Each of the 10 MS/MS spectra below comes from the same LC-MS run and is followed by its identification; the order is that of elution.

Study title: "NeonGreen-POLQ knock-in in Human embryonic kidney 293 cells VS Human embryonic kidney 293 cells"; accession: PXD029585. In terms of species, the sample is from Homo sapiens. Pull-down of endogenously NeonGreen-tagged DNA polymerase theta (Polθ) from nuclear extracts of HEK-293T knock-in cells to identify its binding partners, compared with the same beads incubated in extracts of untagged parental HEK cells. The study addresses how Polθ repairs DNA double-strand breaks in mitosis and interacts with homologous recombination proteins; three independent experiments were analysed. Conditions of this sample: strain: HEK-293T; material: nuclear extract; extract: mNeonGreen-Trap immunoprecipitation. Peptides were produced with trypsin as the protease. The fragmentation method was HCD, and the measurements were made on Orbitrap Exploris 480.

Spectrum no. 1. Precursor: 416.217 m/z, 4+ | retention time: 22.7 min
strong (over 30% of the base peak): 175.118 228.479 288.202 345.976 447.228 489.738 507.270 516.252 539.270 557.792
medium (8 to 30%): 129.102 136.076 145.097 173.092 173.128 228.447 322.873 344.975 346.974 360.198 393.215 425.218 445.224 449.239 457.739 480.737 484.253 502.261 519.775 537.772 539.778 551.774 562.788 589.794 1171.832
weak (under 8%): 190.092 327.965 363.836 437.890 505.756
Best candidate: RREM(ox)AAASAAAISGAGR
Conf.: 90%
Elemental formula: C65H116N26O23S
Theoretical neutral mass: 1660.8427 Da
Order taken from the database: R1-S8, G14-G16
What each peak is: b10++ 516.252, y1 175.118, y5 447.228, y11-NH3++ 457.739, b11++ 551.774, b9++ 480.737, y4 360.198, b3-NH3 425.218, b8++ 445.224

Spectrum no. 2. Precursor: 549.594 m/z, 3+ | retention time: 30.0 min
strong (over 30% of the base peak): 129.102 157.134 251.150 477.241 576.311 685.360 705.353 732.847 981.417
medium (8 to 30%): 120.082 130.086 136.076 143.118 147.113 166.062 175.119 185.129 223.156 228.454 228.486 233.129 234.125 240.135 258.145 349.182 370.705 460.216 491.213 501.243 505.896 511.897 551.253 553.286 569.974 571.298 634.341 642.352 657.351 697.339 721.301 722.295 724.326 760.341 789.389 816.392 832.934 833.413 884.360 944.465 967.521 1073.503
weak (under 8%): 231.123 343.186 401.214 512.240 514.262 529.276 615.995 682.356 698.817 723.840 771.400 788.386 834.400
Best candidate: IHTGEKPYVCPDCGK
Conf.: 90%
Elemental formula: C71H111N19O22S2
Theoretical neutral mass: 1645.7592 Da
Order taken from the database: T3-K6, V9-G14
What each peak is: y1-H2O 129.102, y9 981.417, b2 251.150, y8 884.360, y7 721.301, y1 147.113, a2 223.156, y9++ 491.213, y14+++ 511.897, imm. Y 136.076, y1-NH3 130.086, y13++ 698.817

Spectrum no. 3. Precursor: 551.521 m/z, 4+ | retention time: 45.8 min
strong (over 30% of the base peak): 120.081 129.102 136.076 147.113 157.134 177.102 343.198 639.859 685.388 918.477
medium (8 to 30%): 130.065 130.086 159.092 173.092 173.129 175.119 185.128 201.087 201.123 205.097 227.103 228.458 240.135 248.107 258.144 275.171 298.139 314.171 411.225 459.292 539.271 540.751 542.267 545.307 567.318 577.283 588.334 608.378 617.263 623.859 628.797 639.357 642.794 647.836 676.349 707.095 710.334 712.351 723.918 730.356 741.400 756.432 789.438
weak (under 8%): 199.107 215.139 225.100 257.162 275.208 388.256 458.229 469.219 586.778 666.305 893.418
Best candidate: AEKELESHSSWYAPEALQK
Conf.: 99%
Elemental formula: C98H147N25O33
Theoretical neutral mass: 2202.0593 Da
Order taken from the database: A1-E2, K3-E4, L5-W11
What each peak is: y1-H2O 129.102, imm. Y 136.076, y6 685.388, y6++ 343.198, y1 147.113, imm. W 159.092, internal-APE 298.139, y1-NH3 130.086, a2 173.092, y2-NH3 258.144, y5 588.334, b2 201.087, internal-PEAL 411.225, y4 459.292, internal-EAL 314.171, b11++ 642.794, b10-H2O++ 540.751, y2 275.171, y7 756.432, y3 388.256, y2-H2O 257.162, b4 458.229

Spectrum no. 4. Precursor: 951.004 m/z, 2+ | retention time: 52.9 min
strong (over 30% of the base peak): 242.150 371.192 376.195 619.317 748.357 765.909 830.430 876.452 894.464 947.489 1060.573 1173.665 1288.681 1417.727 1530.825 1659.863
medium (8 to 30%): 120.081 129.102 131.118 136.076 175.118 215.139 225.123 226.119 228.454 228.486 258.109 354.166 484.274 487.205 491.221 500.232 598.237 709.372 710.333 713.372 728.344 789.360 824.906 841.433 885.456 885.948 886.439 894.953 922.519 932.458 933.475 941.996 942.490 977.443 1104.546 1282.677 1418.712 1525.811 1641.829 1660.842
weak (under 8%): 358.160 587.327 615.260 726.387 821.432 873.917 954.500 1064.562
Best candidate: IQELEDLLAKEKDNSR
Conf.: 99%
Elemental formula: C80H137N23O30
Theoretical neutral mass: 1899.9902 Da
Order taken from the database: N14-S15
What each peak is: y8 947.489, b3 371.192, y9 1060.573, y7 876.452, y12 1417.727, b2 242.150, y11 1288.681, y14 1659.863, y6 748.357, y3 376.195, y10 1173.665, y13 1530.825, y14++ 830.430, y13++ 765.909, y15++ 894.464, y5 619.317, precursor-NH3++ 942.490, b6 728.344, y15-NH3++ 885.948, precursor-H2O++ 941.996, b7 841.433, y4 491.221, y12++ 709.372, y1 175.118, b2-NH3 225.123, b4 484.274, internal-QE 258.109, y15-H2O++ 885.456, internal-QELE 500.232, b3-NH3 354.166, internal-ELED 487.205, y14-H2O 1641.829, b11 1282.677, b13 1525.811, b6-H2O 710.333, y14-H2O++ 821.432, y10++ 587.327, internal-LED 358.160, b8 954.500

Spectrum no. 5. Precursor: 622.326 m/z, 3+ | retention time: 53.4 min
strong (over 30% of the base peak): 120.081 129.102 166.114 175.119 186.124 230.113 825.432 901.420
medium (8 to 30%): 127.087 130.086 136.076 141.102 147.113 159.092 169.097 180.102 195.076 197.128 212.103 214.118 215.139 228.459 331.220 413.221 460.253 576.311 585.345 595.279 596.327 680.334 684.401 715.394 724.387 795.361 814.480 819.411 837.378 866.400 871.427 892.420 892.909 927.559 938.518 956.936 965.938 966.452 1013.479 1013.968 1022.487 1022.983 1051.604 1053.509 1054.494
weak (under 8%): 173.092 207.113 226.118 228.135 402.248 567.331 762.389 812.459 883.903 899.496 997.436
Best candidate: RLDVTVQSFGWSDRAK
Conf.: 99%
Elemental formula: C82H129N25O25
Theoretical neutral mass: 1863.9591 Da
Order taken from the database: R1-T5, S12-A15
What each peak is: y1-H2O 129.102, imm. F 120.081, y7 819.411, b12-NH3++ 680.334, b2-NH3++ 127.087, y1 147.113, b5 585.345, b6 684.401, y5 576.311, y1-NH3 130.086, imm. W 159.092, y9 1053.509, b7 812.459, b5-H2O 567.331, b8 899.496, y6 762.389
Likely also present: KSVTGEIVLITGAGHGIGR (3+, m/z 622.36): y1 175.119, y4 402.248, y6 596.327, b7 715.394, y8 724.387, y9 825.432, y10 938.518, y11 1051.604

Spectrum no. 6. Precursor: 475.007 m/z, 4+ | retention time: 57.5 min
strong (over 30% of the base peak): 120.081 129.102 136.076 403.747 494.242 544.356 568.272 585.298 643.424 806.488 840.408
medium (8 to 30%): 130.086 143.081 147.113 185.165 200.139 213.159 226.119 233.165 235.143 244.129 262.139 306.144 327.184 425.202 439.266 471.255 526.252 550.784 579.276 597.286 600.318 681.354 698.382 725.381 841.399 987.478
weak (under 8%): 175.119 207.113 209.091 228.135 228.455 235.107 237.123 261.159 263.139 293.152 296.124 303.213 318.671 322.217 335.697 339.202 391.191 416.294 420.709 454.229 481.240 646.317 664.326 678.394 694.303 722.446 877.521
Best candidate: DKLNNLVLFDKATYDK
Conf.: 99%
Elemental formula: C86H137N21O27
Theoretical neutral mass: 1895.9993 Da
Order taken from the database: D1-K2, L3-N4
What each peak is: imm. Y 136.076, imm. F 120.081, y1-H2O 129.102, b5 585.298, y8++ 494.242, y7 840.408, b5-NH3 568.272, internal-LV-CO 185.165, y8 987.478, y9++ 550.784, y1 147.113, internal-LF-CO 233.165, y5 597.286, y6 725.381, y1-NH3 130.086, y4 526.252, b2 244.129, b2-H2O 226.119, b6 698.382, y2 262.139, internal-LV 213.159, internal-KA 200.139, b4 471.255, b6-NH3 681.354, y10++ 600.318, y3 425.202, y5-H2O 579.276, b3-H2O 339.202, y7++ 420.709, internal-LN 228.135, internal-LF 261.159, b5++ 293.152, b4-NH3 454.229

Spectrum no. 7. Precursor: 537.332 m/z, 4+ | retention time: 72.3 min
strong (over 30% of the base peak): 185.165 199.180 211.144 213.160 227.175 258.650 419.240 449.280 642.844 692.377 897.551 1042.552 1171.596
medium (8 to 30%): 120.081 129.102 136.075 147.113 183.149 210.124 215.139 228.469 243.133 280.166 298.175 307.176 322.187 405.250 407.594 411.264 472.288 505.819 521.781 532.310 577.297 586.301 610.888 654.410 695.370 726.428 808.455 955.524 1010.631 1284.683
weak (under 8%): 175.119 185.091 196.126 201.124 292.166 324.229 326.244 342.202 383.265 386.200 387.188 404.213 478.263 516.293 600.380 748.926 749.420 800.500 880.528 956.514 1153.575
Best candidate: HLAPPPLLSPLLPSIKPTVR
Conf.: 99%
Elemental formula: C102H172N26O24
Theoretical neutral mass: 2145.3038 Da
Order taken from the database: H1-A3, P10-L11, S14-I15, P17-V19
What each peak is: y8 897.551, b5++ 258.650, b4 419.240, y8++ 449.280, b7 726.428, b3 322.187, internal-LSP 298.175, b6++ 307.176, y4 472.288, y9++ 505.819, y11++ 610.888, internal-PPPL 405.250, b4++ 210.124, y11+++ 407.594, internal-LSP-H2O 280.166, y9 1010.631, y12++ 654.410, y5 600.380, internal-PLL 324.229, y1 175.119, y7 800.500, b5 516.293, internal-PPP 292.166, y8-NH3 880.528
Likely also present: LLVLESFLYKQEK (3+, m/z 537.31): y1 147.113, b2 227.175, b3 326.244, y3 404.213, y4 532.310, y5 695.370, y6 808.455, y7 955.524, y8 1042.552, y9 1171.596, y10 1284.683

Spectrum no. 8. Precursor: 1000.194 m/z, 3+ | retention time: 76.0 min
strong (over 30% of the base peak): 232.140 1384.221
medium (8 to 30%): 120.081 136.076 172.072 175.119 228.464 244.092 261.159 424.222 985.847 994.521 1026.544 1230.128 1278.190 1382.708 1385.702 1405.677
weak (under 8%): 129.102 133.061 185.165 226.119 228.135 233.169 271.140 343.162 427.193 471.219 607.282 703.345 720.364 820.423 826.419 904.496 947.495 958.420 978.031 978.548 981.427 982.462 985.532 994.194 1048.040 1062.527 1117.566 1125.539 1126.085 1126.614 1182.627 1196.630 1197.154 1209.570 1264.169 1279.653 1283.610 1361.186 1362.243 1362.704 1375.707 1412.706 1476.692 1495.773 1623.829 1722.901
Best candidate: LFYVPQRPYMTLGTLRDQVIYPDGR
Conf.: 90%
Elemental formula: C138H212N36O37S
Theoretical neutral mass: 2997.5535 Da
Order taken from the database: L1-F2, V4-Q6, P8-R16, Q18-V19, P22-D23
What each peak is: y2 232.140, b23++ 1384.221, y21-NH3++ 1230.128, b3 424.222, imm. Y 136.076, b2 261.159, internal-DQ 244.092, y1 175.119, precursor-NH3+++ 994.521, imm. F 120.081, b17++ 1026.544, b21++ 1278.190, y18++ 1048.040, y8 947.495, a2 233.169, internal-DQV 343.162, y19++ 1126.085, y6-NH3 703.345, internal-PQ 226.119, b20++ 1196.630, y4-NH3 427.193, precursor-H2O+++ 994.194, b24++ 1412.706, y9 1062.527, y22-NH3++ 1279.653, y5 607.282, y19-NH3++ 1117.566, internal-QV 228.135, y23-NH3++ 1361.186, y6 720.364, b7 904.496, b23-NH3++ 1375.707

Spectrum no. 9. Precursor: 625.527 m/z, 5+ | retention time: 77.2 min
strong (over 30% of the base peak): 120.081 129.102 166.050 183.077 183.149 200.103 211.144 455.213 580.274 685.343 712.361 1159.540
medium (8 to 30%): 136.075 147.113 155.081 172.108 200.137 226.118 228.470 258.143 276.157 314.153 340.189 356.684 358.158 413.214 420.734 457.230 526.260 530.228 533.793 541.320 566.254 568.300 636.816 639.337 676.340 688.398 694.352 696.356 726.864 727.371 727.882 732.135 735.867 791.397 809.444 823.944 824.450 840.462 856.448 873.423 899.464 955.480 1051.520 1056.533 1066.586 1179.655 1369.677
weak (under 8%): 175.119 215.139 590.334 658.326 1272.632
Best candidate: AQPLEDLAGLKELFQTPICTDKPTTHEK
Conf.: 90%
Elemental formula: C138H223N35O45S
Theoretical neutral mass: 3122.5958 Da
Order taken from the database: A1-Q2, P3-L13, F14-Q15, P23-T25
What each peak is: internal-PL-CO 183.149, y12++ 685.343, b2 200.103, imm. F 120.081, y1-H2O 129.102, y6 712.361, b2-NH3 183.077, internal-PL 211.144, internal-PLED 455.213, y10++ 580.274, y10 1159.540, y12+++ 457.230, y13++ 735.867, y7 840.462, internal-PLE 340.189, y12 1369.677, y11++ 636.816, internal-PICTD 530.228, y9 1056.533, y2-H2O 258.143, internal-PLEDLA 639.337, y1 147.113, y7++ 420.734, y6++ 356.684, internal-PIC 314.153, internal-PLEDL 568.300, y8 955.480, y12-H2O++ 676.340, internal-QP 226.118, a2 172.108, internal-LED 358.158, y3 413.214, y15++ 873.423, internal-PTTHE 566.254, y6-H2O 694.352, y2 276.157, y13-H2O++ 726.864, y11 1272.632, internal-PICTDK 658.326

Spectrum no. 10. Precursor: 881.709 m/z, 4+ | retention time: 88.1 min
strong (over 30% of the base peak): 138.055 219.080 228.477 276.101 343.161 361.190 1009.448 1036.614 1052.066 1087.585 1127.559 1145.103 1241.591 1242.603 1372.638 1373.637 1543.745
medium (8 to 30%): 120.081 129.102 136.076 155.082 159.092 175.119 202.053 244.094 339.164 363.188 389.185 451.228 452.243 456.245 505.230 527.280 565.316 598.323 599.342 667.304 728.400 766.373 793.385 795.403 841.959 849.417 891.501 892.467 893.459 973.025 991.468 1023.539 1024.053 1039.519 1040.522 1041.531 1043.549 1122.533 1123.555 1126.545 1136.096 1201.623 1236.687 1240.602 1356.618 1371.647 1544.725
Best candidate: EGHTEIVQDLLDAGTYVNIPDRSGDTVLIGAVR
Conf.: 90%
Elemental formula: C152H247N43O53
Theoretical neutral mass: 3522.7954 Da
Order taken from the database: E1-I6, Q8-D9, N18-I19, P20-I29, G30-V32
What each peak is: y20++ 1052.066, y22++ 1145.103, b9 1009.448, internal-VQD 343.161, y21++ 1087.585, b29+++ 1041.531, y1 175.119, imm. Y 136.076, y17++ 891.501, y16++ 841.959, b7 766.373, b6 667.304, b9++ 505.230, y18++ 973.025, internal-IVQD 456.245, b10 1122.533, y14++ 728.400, y23++ 1201.623, y22-H2O++ 1136.096, y19++ 1023.539, internal-DAG 244.094, y20-NH3++ 1043.549